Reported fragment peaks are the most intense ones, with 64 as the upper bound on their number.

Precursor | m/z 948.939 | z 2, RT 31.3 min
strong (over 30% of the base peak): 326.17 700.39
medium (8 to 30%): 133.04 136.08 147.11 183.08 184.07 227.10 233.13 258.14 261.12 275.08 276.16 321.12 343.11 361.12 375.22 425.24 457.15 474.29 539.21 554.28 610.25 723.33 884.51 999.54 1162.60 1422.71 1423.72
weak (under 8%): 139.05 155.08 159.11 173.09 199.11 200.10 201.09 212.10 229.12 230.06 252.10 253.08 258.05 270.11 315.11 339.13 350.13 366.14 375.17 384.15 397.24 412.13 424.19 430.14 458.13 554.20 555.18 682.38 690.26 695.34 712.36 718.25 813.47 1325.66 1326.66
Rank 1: EAC[Carbamidomethyl]NPYYDAIPEVVEK [99%]
Modified residues: carbamidomethylation on C3
Monoisotopic mass: 1895.8611 Da
Intensity explained: 84%
Cleavages seen: 13 of 15
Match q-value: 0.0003
Measured neutral mass: 1895.863 Da
Assignments: 133.04 (immonium C(cam)); 136.08 (immonium Y); 147.11 (y1); 173.09 (a2); 183.08 (b2-H2O); 199.11 (PE-CO internal); 201.09 (b2); 212.10 (NP internal); 227.10 (PE internal); 229.12 (EV internal); 233.13 (PY-CO internal); 258.14 (y2-H2O); 261.12 (PY internal); 275.08 (C[Carbamidomethyl]N internal); 276.16 (y2); 326.17 (PEV internal); 343.11 (b3-H2O); 350.13 (YDA internal); 361.12 (b3); 375.17 (NPY internal); 375.22 (y3); 424.19 (PYY internal); 425.24 (PEVV internal); 457.15 (b4-H2O); 458.13 (b4-NH3); 474.29 (y4); 539.21 (PYYD internal); 554.20 (b5-H2O); 554.28 (PEVVE internal); 555.18 (b5-NH3); 610.25 (PYYDA internal); 682.38 (y6-H2O); 700.39 (y6); 718.25 (b6-NH3); 723.33 (PYYDAI internal); 813.47 (y7); 884.51 (y8); 999.54 (y9); 1162.60 (y10); 1325.66 (y11); 1326.66 (y11 13C); 1422.71 (y12); 1423.72 (y12 13C)

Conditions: The enzyme used for digestion was trypsin. The mass spectrometer used was Q Exactive, with HCD as the fragmentation method.